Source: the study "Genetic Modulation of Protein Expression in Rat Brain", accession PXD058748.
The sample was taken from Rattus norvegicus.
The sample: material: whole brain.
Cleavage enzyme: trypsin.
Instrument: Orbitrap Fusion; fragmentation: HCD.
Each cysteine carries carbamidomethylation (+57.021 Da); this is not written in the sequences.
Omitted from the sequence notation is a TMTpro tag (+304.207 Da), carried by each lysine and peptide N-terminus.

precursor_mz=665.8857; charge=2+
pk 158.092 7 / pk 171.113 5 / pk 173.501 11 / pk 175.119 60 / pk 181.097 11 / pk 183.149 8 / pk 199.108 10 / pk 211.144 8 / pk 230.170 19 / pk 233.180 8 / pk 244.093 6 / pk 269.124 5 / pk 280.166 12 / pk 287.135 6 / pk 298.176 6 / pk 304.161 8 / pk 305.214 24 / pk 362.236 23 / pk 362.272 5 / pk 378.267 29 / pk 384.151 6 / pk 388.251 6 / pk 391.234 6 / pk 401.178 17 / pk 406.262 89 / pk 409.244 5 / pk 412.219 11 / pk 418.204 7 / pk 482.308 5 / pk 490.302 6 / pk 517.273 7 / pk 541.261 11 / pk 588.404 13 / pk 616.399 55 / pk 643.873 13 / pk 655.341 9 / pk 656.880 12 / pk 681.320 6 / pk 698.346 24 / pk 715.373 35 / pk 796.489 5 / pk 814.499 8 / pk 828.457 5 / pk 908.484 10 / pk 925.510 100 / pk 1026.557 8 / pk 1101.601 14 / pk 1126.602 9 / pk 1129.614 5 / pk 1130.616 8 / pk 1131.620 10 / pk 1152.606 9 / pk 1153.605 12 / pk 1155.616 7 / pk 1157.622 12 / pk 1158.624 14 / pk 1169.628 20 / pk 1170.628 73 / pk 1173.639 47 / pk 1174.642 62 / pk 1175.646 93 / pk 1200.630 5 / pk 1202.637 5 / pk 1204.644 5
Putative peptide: TPLPTVNER
Chance of being right: 0.99
Close rivals: none found
PTMs: only the fixed ones
Elemental formula: C52[13C]7H100N14[15N]2O18
Calculated mass: 1329.7577 Da
Share of listed intensity explained: 53%
Bonds covered: 7 of 8
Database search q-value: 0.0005
Neutral mass: 1329.757 Da
Residues the ladder does not order: P4-T5
Peaks accounted for: y1 (175.119), y2 (304.161), y3 (418.204), y4 (517.273), y6 (715.373), y7 (828.457), y8 (925.510), b1 (406.262), b3 (616.399), b5 (814.499), y1-NH3 (158.092), y2-NH3 (287.135), y3-NH3 (401.178), y6-NH3 (698.346), y8-NH3 (908.484), b5-H2O (796.489), a1 (378.267), a3 (588.404), parent-H2O++ (656.880), int. PT-CO (171.113), int. PT-H2O (181.097), int. PL-CO (183.149), int. PT (199.108), int. PL (211.144), int. NE (244.093), int. PTV-H2O (280.166), int. PTV (298.176), int. PLPT (409.244), int. PTVN (412.219), int. PTVNE (541.261), intact tag (305.214)